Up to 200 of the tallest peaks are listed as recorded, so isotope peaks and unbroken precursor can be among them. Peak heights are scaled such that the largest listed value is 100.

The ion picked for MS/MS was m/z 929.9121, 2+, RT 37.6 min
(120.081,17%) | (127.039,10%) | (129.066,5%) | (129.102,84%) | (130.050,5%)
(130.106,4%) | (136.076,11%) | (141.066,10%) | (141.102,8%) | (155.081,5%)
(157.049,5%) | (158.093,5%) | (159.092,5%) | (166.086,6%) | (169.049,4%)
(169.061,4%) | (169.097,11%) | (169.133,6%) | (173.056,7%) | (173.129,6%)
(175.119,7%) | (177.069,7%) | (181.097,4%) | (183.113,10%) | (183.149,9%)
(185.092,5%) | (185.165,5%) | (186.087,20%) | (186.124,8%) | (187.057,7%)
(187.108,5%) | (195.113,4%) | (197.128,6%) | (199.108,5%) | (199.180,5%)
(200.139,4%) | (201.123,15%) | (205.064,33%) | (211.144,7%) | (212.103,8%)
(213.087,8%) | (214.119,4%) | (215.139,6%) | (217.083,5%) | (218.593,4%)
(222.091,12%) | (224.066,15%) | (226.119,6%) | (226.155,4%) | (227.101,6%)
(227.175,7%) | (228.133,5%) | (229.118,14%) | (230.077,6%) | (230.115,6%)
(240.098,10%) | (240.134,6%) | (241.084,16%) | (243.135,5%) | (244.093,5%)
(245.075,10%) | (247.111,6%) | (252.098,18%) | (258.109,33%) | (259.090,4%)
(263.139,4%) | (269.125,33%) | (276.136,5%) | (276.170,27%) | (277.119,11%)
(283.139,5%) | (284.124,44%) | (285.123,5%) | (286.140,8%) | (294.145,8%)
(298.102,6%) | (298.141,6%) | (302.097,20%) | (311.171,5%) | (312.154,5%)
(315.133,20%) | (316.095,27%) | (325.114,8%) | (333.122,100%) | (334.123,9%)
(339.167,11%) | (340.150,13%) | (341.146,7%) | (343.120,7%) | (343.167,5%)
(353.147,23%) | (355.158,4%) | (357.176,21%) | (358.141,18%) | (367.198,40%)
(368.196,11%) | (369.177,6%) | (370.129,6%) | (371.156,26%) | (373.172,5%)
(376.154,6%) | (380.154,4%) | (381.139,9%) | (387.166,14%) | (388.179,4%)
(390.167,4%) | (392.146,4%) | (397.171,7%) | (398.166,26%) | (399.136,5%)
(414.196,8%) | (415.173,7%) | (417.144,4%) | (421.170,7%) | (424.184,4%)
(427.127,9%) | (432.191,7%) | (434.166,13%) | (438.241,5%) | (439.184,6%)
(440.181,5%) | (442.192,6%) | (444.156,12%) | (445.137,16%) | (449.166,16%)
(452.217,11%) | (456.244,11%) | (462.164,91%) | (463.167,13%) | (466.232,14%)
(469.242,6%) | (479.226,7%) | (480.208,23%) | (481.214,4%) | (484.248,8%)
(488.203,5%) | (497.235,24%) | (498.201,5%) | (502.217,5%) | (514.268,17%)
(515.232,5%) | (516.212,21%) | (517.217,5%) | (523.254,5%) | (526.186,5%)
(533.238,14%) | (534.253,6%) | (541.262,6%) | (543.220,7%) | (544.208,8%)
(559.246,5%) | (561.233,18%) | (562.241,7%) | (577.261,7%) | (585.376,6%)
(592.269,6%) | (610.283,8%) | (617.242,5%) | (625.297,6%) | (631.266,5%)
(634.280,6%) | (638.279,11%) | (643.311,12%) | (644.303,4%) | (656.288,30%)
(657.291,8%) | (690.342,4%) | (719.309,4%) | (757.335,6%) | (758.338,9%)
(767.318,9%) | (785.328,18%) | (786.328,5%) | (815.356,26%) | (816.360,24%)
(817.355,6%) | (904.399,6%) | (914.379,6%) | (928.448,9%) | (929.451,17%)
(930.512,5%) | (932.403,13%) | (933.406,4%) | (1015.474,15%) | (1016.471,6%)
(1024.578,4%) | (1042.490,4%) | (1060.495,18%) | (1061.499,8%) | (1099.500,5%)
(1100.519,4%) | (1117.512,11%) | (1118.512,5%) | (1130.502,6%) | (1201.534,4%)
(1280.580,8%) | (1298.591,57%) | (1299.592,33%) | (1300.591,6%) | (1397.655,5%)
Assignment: M(ox)GQEVPADSIGDEFKGY (0.99)
Chemical formula: C80H119N19O30S | Error: +0.3 ppm | Matched intensity: 43% | Bonds covered: 12 of 16 | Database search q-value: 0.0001 | Cleavage: one end was not made by the enzyme | Order not fixed by the main ion series: M1-G2, S9-I10, K15-Y17
Annotation: 120.08: Imm-F, 136.08: Imm-Y, 141.07: b2-64, 177.07: a2, 205.06: b2, 269.13: b3-64, 284.12: internal PAD, 286.14: internal IGD, 302.10: internal GDE, 315.13: internal GQE, 316.10: b3-17, 333.12: b3, 334.12: b3 M+1, 339.17: internal QEV-18, 357.18: internal QEV, 367.20: y3, 371.16: internal PADS, 373.17: internal DSIG, 392.15: internal DEF, 398.17: b4-64, 414.20: internal GQEV, 444.16: b4-18, 445.14: b4-17, 449.17: internal GDEF, 462.16: b4, 463.17: b4 M+1, 497.24: y4-17, 514.27: y4, 533.24: a5, 541.26: internal PADSIG, 543.22: b5-18, 544.21: b5-17, 561.23: b5, 562.24: b5 M+1, 592.27: y11-18^2, 625.30: y5-18, 643.31: y5, 758.34: y6, 815.36: y7, 816.36: y7 M+1, 1015.47: y9, 1016.47: y9 M+1, 1130.50: y10, 1201.53: y11, 1280.58: y12-18, 1298.59: y12, 1299.59: y12 M+1, 1300.59: y12 M+2, 1397.66: y13

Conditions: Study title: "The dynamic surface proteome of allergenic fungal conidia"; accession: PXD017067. Sample conditions: organism: Alternaria alternata; material: resting conidia. Enzyme: trypsin. Acquired on Q Exactive.